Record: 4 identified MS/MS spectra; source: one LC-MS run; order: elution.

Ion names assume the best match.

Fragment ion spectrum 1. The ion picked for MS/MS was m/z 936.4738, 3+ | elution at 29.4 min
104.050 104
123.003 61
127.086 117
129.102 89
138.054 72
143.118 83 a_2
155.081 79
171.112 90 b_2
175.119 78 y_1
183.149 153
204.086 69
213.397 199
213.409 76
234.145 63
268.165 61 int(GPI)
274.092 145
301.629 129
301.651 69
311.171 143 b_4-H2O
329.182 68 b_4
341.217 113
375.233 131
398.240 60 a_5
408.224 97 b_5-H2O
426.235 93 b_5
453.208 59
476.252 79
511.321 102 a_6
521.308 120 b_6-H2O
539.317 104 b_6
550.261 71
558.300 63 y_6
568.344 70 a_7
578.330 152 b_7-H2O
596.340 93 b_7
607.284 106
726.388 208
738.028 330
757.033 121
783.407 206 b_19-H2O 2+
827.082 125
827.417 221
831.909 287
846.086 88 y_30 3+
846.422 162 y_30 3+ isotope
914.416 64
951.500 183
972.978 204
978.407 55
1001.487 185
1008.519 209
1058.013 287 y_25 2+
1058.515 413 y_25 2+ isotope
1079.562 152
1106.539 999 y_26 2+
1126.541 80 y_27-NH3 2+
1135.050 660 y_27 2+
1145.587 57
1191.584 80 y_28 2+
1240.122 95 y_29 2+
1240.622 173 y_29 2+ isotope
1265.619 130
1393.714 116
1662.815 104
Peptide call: GLTGPIGPPGPGGAPGDKGEAGPAGPSGPTGAR - 0.90
Modified residues: none
Calculated monoisotopic mass: 2806.3998 Da
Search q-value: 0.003
Protein match: Collagen alpha-1(II) chain (col1a1.L, A0A1L8ESC0)
Location: 750-782
Taxon: Xenopus laevis
Neutral mass: 2806.400 Da

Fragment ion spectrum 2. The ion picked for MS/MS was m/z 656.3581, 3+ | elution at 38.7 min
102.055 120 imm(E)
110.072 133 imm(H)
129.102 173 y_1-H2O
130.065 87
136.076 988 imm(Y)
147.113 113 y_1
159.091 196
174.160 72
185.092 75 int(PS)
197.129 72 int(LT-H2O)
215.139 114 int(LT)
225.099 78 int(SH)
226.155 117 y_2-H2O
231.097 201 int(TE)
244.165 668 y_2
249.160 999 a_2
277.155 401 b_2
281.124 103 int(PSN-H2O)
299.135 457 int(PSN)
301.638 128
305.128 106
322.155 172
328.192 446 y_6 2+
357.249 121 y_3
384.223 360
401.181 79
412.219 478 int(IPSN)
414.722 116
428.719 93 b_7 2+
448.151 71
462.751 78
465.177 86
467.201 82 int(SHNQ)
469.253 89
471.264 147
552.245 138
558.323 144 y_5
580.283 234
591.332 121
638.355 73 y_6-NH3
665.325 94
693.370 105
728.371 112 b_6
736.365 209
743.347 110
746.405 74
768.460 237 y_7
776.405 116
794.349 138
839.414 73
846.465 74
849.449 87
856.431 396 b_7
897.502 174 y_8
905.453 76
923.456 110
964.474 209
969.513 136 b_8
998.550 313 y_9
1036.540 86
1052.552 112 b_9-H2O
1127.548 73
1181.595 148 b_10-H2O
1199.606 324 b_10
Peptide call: LYLSHNQLTEIPSNLPK - 0.99
Modified residues: none
Calculated monoisotopic mass: 1966.0524 Da
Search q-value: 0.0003
Neutral mass: 1966.052 Da
Probable co-eluting peptide: WYDIAIGSTC[+57.0215]K (2+, m/z 657.31): 465.177 b_3 | 552.245 y_5 | 665.325 y_6 | 736.365 y_7 | 849.449 y_8 | 964.474 y_9

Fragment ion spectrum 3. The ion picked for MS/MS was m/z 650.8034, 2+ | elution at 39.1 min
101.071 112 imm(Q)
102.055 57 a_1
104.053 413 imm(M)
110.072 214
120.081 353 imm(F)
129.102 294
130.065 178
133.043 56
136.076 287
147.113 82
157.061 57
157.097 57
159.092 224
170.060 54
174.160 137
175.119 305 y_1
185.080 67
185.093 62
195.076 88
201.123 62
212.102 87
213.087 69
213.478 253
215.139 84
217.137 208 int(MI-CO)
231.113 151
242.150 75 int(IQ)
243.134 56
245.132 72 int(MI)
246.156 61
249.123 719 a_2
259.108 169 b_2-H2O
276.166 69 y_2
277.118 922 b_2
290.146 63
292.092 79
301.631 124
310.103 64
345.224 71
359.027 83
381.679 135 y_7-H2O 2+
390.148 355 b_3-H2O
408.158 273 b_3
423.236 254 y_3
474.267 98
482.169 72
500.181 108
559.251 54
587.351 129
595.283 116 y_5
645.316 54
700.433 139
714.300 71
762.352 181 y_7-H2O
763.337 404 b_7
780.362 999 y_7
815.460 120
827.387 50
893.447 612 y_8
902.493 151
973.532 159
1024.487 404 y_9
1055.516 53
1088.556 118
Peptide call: EFMIQGGDFTR - 0.99
Modified residues: none
Calculated monoisotopic mass: 1299.5918 Da
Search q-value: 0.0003
Neutral mass: 1299.592 Da

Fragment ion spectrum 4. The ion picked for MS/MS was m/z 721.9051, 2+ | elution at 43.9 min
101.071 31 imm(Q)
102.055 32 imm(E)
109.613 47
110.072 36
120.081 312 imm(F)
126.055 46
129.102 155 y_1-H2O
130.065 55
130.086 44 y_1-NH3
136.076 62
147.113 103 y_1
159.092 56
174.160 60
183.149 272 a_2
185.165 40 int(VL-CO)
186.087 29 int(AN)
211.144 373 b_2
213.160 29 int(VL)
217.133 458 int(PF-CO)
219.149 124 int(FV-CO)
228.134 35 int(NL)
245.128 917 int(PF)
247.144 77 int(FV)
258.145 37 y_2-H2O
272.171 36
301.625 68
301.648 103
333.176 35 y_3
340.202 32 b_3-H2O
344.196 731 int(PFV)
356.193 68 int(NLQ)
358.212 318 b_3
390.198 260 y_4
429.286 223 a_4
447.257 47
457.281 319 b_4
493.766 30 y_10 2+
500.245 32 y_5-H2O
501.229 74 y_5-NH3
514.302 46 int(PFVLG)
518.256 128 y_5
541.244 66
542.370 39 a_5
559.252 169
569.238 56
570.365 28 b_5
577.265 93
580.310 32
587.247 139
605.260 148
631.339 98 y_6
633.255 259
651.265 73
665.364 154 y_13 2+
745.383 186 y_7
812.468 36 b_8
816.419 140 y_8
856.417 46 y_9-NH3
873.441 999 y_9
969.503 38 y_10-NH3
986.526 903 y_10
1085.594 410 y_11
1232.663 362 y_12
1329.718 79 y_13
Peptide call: IPFVLGANLQGGEK - 0.99
Modified residues: none
Calculated monoisotopic mass: 1441.7929 Da
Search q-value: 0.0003
Neutral mass: 1441.796 Da

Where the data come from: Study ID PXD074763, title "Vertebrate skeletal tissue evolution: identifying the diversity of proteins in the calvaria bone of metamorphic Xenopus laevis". Sample origin: Xenopus laevis. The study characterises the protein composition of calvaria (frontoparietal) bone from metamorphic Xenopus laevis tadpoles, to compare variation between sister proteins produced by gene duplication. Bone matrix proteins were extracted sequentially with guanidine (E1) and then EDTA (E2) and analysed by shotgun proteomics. The sample: material: calvaria bone (frontoparietal); time: stage NF60 (metamorphic tadpole). The digestion used trypsin. Fragmentation was carried out by HCD, with Q Exactive HF-X as the instrument.